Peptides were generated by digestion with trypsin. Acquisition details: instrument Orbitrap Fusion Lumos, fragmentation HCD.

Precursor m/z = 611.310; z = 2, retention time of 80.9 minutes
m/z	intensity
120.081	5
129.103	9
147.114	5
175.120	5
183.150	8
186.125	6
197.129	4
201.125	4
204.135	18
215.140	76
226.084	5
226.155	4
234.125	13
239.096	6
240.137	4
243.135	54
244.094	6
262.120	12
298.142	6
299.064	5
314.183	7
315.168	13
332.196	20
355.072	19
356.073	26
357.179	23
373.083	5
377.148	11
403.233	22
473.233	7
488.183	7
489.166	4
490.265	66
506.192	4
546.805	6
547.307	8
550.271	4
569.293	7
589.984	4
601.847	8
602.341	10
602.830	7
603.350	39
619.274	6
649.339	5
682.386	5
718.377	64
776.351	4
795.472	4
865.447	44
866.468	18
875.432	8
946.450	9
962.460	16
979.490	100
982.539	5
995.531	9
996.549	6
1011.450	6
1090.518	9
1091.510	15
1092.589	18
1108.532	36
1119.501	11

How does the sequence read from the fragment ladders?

A neutral mass of 1220.605 Da follows from the precursor at m/z 611.310 with charge 2+.

y series, read from the C-terminus, starting from water plus a proton (19.018):
y1 147.114: +128.096 = K
y2 204.135: +57.021 = G
y3 332.196: +128.061 = Q
y4 403.233: +71.037 = A
y5 490.265: +87.032 = S
y6 603.350: +113.085 = L/I
y7 718.377: +115.027 = D
y8 865.447: +147.070 = F
y9 979.490: +114.043 = N
y10 1108.532: +129.042 = E
What is left from the last y ion to MH+: 113.08 = L/I

From a start of one proton (1.007), the b ions read from the N-terminal end:
b2 243.135: +242.128 = a gap that fits E + L/I, or K + N (order open)
b3 357.179: +114.044 = N
b5 619.274: +262.095 = a gap that fits D + F, or M + M (order open)

The peptide assignment is IENFDISAQGK, for which the calculated mass is 1220.604 Da. Telling L from I takes more than these masses.

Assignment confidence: very strong
Ions assigned:
  120.081 immonium F
  129.103 y1-H2O
  147.114 y1
  186.125 y2-H2O
  201.125 int. IS
  204.135 y2
  215.140 a2
  226.084 int. EN-H2O
  234.125 int. NF-CO
  243.135 b2
  244.094 int. EN
  262.120 int. NF
  314.183 y3-H2O
  315.168 y3-NH3
  332.196 y3
  357.179 b3
  377.148 int. NFD
  403.233 y4
  490.265 y5
  506.192 int. ENFD
  603.350 y6
  619.274 b5
  718.377 y7
  865.447 y8
  962.460 y9-NH3
  979.490 y9
  1090.518 y10-H2O
  1091.510 y10-NH3
  1108.532 y10